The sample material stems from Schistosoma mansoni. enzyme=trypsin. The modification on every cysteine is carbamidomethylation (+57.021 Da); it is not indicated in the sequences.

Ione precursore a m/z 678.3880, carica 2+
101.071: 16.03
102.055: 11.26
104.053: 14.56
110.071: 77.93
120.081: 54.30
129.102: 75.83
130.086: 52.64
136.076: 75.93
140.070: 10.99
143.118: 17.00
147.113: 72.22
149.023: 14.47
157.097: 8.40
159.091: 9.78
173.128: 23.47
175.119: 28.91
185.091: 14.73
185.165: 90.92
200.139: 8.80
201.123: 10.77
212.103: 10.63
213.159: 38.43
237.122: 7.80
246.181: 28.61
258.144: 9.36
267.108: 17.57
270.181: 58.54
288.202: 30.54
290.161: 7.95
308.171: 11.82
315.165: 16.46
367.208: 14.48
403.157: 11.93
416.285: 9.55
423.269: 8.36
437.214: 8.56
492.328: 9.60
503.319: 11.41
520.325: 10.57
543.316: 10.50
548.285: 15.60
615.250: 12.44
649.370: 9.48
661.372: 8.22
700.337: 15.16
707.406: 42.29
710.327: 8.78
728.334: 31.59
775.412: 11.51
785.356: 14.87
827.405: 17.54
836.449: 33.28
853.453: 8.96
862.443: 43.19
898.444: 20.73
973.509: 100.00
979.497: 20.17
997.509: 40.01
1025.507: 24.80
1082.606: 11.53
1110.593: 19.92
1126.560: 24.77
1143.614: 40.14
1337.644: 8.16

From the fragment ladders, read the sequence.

Charge 2+ and m/z 678.3880 put the neutral mass of the precursor at 1354.761 Da.

y-ion series, C-terminus onward, starting at 19.018 (water plus a proton):
y1 147.113: +128.095 = K
y2 246.181: +99.068 = V
y4 416.285: +170.104 = maybe A + V, or G + L/I; order not shown
y5 503.319: +87.034 = S
y7 707.406: +204.087 = maybe F + G; order not shown
y8 836.449: +129.043 = E
y9 973.509: +137.060 = H
y11 1143.614: +170.105 = maybe A + V, or G + L/I; order not shown
Going from the last y ion to the whole peptide (MH+): 212.15 = maybe L/I + V; order not shown

From the N-terminus, the b series, with one proton (1.007) as its origin:
b2 213.159: +212.152 = maybe L/I + V; order not shown
b3 270.181: +57.022 = G
b5 520.325: +250.144 = maybe H + L/I; order not shown
b6 649.370: +129.045 = E
b8 853.453: +204.083 = maybe F + G; order not shown
b10 997.509: +144.056 = maybe G + S; order not shown
b11 1110.593: +113.084 = L/I
From the end of the b ladder to the whole peptide (MH+, less water): 227.17 = maybe K + V; order not shown

Joining the ladders at b 270.181 and y 973.509: 113.09 = L/I
Joining the ladders at b 997.509 and y 416.285: 57.02 = G

Putting the steps together: [212.152 Da]GLHE[204.083 Da]SGLVK. This is not a full sequence. Read L as L or I.

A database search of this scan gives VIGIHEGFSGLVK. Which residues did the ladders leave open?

- VI: calculated 212.152, observed 212.152
- GF: calculated 204.090, observed 204.083
Calculated mass 1354.761 Da; observed 1354.761 Da.

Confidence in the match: 0.99
Explained peaks:
imm. E	102.055
imm. H	110.071
imm. F	120.081
y1-H2O	129.102
y1-NH3	130.086
y1	147.113
a2	185.165
b2	213.159
y2	246.181
int SGL	258.144
int HE	267.108
b3	270.181
int GIH	308.171
y4	416.285
int GIHE	437.214
a5	492.328
y5	503.319
b5	520.325
b6	649.370
y7	707.406
y8	836.449
b8	853.453
y9	973.509
b10-H2O	979.497
b10	997.509
b11	1110.593
y11	1143.614